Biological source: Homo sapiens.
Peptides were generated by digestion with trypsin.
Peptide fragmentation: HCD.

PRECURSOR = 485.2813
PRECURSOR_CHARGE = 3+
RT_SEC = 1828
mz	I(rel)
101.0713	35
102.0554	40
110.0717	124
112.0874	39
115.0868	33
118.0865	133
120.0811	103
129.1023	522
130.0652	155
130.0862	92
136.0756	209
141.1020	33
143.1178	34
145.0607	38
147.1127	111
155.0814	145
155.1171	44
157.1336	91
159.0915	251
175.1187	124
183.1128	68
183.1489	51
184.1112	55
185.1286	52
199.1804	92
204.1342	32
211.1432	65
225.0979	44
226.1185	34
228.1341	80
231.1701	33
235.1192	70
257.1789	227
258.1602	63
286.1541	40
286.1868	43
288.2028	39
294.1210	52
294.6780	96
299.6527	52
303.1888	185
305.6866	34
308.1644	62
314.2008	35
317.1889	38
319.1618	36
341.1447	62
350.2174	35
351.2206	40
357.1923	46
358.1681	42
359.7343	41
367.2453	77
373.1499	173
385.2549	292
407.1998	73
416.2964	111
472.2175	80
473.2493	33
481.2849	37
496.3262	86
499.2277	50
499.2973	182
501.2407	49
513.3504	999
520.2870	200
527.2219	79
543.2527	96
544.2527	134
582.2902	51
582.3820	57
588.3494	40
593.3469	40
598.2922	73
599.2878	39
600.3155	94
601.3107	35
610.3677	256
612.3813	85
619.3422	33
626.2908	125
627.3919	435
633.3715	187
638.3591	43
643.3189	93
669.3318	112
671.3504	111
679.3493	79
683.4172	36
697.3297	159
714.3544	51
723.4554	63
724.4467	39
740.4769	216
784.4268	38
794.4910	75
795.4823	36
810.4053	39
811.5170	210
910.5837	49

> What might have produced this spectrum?
[Carbamyl]-KGEWVALNPLRK
Confidence: firm
Lower-ranked matches: -

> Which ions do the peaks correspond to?
immonium E: 102.0554
immonium R-NH3: 112.0874
y1-H2O: 129.1023
y1-NH3: 130.0862
y1: 147.1127
int(AL-CO): 157.1336
immonium W: 159.0915
int(PL-CO): 183.1489
int(AL): 185.1286
int(PL): 211.1432
int(LN): 228.1341
y4^2+: 257.1789
int(WV-CO): 258.1602
int(WV): 286.1541
y2-NH3: 286.1868
y5-NH3^2+: 305.6866
y5^2+: 314.2008
b3-NH3: 341.1447
int(WVA): 357.1923
b3: 358.1681
int(PLR): 367.2453
int(GEW): 373.1499
y3: 416.2964
int(GEWV): 472.2175
int(NPLR): 481.2849
y4-NH3: 496.3262
y4: 513.3504
b4-NH3: 527.2219
b4: 544.2527
y5-NH3: 610.3677
b5-NH3: 626.2908
y5: 627.3919
b5: 643.3189
b6-NH3: 697.3297
b6: 714.3544
y6-NH3: 723.4554
y6: 740.4769
y7-NH3: 794.4910
b7-NH3: 810.4053
y7: 811.5170
y8: 910.5837

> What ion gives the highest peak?
The ion y4 gives the peak at m/z 513.3504; it corresponds to the last 4 residues (PLRK), charge 1+.

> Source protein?
Complement factor H (CFH, P08603), residues 68 to 79.

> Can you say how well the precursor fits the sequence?
The calculated m/z comes out at 485.2807, for an error of +1.3 ppm.